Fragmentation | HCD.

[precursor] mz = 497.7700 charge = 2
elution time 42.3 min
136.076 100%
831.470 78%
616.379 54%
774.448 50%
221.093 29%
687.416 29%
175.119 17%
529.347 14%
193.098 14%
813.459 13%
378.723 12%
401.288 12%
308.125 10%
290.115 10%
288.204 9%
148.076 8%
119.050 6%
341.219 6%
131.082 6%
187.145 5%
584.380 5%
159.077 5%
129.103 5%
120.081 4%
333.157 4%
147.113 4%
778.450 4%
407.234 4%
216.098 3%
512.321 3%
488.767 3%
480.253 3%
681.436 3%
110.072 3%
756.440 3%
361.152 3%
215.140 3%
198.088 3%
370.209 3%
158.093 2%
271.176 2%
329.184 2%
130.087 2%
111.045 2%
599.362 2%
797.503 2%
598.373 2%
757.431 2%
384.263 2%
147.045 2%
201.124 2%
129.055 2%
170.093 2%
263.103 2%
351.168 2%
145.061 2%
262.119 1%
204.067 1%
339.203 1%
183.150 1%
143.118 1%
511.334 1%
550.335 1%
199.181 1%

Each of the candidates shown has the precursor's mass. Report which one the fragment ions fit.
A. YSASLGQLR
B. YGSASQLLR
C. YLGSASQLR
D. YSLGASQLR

B
A count of matched b and y ions gives 3 for A, 10 for B, 3 for C and 3 for D.

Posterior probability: 99%
Identified fragments:
- 175.119: y1 +R
- 288.204: y2 +L
- 401.288: y3 +L
- 529.347: y4 +Q
- 616.379: y5 +S
- 687.416: y6 +A
- 774.448: y7 +S
- 831.470: y8 +G
- 221.093: b2 +YG
- 308.125: b3 +S
- 158.093: y1-NH3
- 271.176: y2-NH3
- 384.263: y3-NH3
- 511.334: y4-H2O
- 512.321: y4-NH3
- 598.373: y5-H2O
- 756.440: y7-H2O
- 378.723: y7-H2O++
- 813.459: y8-H2O
- 407.234: y8-H2O++
- 290.115: b3-H2O
- 361.152: b4-H2O
- 193.098: a2
- 488.767: prec-H2O++
- 131.082: internal SA-CO
- 145.061: internal GS
- 159.077: internal SA
- 198.088: internal SQ-H2O
- 216.098: internal SQ
- 329.184: internal SQL
- 136.076: immonium Y